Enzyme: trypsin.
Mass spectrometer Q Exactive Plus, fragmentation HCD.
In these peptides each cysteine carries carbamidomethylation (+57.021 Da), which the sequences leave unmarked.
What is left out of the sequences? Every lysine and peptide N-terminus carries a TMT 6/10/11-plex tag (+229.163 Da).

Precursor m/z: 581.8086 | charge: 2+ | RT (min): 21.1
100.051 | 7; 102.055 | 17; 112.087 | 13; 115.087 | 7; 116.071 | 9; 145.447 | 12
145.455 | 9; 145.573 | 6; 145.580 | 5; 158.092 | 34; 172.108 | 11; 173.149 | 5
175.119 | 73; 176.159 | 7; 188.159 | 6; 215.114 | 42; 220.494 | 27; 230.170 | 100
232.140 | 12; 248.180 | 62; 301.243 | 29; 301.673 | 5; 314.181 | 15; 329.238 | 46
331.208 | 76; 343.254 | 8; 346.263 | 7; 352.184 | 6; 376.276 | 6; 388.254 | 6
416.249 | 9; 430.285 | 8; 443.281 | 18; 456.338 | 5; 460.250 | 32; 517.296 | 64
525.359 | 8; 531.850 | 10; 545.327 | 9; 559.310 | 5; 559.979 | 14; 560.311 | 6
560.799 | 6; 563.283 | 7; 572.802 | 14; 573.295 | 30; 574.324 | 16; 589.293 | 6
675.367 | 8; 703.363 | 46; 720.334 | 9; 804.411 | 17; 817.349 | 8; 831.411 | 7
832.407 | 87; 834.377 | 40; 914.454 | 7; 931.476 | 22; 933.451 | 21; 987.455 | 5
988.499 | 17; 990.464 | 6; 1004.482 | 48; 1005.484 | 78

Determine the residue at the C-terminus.
R, arginine.

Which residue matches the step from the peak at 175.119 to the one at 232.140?
The gap comes to 57.021. The residue that fits is glycine (G), residue mass 57.021.

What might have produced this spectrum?
VNMEEVGR, confident, 99%

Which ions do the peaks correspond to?
175.119  y1
232.140  y2
331.208  y3
460.250  y4
589.293  y5
720.334  y6
834.377  y7
329.238  b1
443.281  b2
574.324  b3
703.363  b4
832.407  b5
931.476  b6
988.499  b7
158.092  y1-NH3
215.114  y2-NH3
314.181  y3-NH3
817.349  y7-NH3
914.454  b6-NH3
301.243  a1
675.367  a4
804.411  a5
572.802  p-H2O++
573.295  p-NH3++
102.055  imm E
112.087  imm R-NH3
230.170  intact tag

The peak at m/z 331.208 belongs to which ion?
You are looking at y3 at m/z 331.208, which corresponds to the last 3 residues (VGR), charge 1+.